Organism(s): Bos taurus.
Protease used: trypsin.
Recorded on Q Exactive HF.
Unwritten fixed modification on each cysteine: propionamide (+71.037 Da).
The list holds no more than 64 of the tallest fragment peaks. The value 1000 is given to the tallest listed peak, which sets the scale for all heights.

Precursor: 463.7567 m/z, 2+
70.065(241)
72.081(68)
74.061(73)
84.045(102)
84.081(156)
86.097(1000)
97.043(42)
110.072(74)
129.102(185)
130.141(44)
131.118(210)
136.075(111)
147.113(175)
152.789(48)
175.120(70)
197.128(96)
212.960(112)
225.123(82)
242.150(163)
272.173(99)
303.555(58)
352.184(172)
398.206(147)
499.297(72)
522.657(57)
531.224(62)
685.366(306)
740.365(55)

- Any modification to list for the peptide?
  No, none.

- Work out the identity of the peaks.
  175.120 y1 +R, 272.173 y2 +P, 499.297 y4 +LN, 685.366 y6 +GE, 242.150 b2 +LQ, 398.206 y7-H2O^2, 225.123 b2-NH3, 70.065 Imm-P, 84.045 Imm-E-H2O, 86.097 Imm-L/I

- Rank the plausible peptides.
  LQGELNPR, good, 95%

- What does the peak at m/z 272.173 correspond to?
  m/z 272.173 corresponds to y2, i.e. the last 2 residues (PR), charge 1+.